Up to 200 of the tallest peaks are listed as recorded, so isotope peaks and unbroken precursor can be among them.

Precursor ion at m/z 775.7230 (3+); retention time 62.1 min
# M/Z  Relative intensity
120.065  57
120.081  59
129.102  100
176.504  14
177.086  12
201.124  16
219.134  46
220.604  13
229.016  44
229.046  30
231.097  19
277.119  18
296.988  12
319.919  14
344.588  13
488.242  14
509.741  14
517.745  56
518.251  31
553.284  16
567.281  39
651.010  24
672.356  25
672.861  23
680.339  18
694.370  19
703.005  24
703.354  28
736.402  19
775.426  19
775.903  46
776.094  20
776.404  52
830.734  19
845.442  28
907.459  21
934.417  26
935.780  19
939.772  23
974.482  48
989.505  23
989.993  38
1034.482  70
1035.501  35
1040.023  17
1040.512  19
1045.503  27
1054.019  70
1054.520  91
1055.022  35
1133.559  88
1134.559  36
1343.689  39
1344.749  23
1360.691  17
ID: KAAFERESDVPLKTEEFEVT
Match probability: 90%
PTMs: none
Formula: C103H161N25O36
Monoisotopic mass: 2324.1536 Da
Bonds covered: 7 of 19
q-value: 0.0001
From protein: Myeloid-derived growth factor (MYDGF, Q969H8)
Residues: 125-144
Protein's organism: Homo sapiens
Measured neutral mass: 2324.147 Da
Peak assignments: y1 120.065, imm(F) 120.081, y2-H2O 201.124, y2 219.134, internal TE 231.097, internal FE 277.119, b9^2 517.745, b9^2 isotope 518.251, b10^2 567.281, b12^2 672.356, b12^2 isotope 672.861, b13^2 736.402, b16-NH3^2 907.459, b17^2 989.505, b9 1034.482, b18-NH3^2 1045.503, b18^2 1054.019, b18^2 isotope 1054.520, b18^2 2nd isotope 1055.022, b10 1133.559, b10 isotope 1134.559, b12 1343.689

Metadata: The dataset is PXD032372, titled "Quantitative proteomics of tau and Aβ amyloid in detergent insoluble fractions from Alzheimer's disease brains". Sample organism: Homo sapiens. Sample conditions: material: frontal cortex; clinical group: Alzheimer's disease. The protease used was Lys-N. Instrument: Orbitrap Eclipse, HCD.